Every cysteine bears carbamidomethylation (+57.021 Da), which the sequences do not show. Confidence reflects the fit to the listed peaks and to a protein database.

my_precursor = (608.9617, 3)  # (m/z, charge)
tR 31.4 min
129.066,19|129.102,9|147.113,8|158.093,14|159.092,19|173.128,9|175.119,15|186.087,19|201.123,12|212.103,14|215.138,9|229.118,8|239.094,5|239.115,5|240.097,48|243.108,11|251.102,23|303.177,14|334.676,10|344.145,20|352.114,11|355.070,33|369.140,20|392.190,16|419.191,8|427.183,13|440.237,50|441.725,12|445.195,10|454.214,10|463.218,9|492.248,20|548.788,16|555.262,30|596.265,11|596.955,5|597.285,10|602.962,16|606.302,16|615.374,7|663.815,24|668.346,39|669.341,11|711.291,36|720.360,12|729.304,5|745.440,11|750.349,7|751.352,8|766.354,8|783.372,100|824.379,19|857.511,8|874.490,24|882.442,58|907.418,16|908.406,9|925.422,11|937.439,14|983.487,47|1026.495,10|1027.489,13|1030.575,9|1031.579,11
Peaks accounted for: 175.119 (y1 +R) | 303.177 (y2 +Q) | 440.237 (y3 +H) | 555.262 (y4 +D) | 668.346 (y5 +L) | 334.676 (y5++) | 783.372 (y6 +D) | 392.190 (y6++) | 882.442 (y7 +V) | 441.725 (y7++) | 983.487 (y8 +T) | 492.248 (y8++) | 548.788 (y9++ +L) | 606.302 (y10++ +D) | 663.815 (y11++ +D) | 720.360 (y12++ +L) | 729.304 (b6) | 158.093 (y1-NH3) | 766.354 (y6-NH3) | 239.115 (b2-H2O) | 240.097 (b2-NH3) | 369.140 (b3-NH3) | 596.265 (b5-H2O) | 711.291 (b6-H2O) | 824.379 (b7-H2O) | 925.422 (b8-H2O) | 602.962 (p-H2O+++) | 173.128 (int TV-CO) | 201.123 (int TV) | 215.138 (int LT) | 229.118 (int LD) | 344.145 (int LDD) | 445.195 (int DDLT)
Candidate: QQELDDLTVDLDHQR - confident, 99%
Precursor mass error: -0.9 ppm
Backbone bonds with an ion: 12 of 14
Source protein: Myosin-10 (MYH10, P35580)
Location: 1426-1440
Observed mass: 1823.863 Da
Order not shown by the fragments: Q1-E3

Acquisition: The sample comes from Homo sapiens. Sample conditions: run type: fraction series; strain: Hep3B; material: cells; health: hepatocellular carcinoma; method: Q Exactive, data-dependent LC-MS/MS; fraction: fraction 20. Fragmentation by HCD.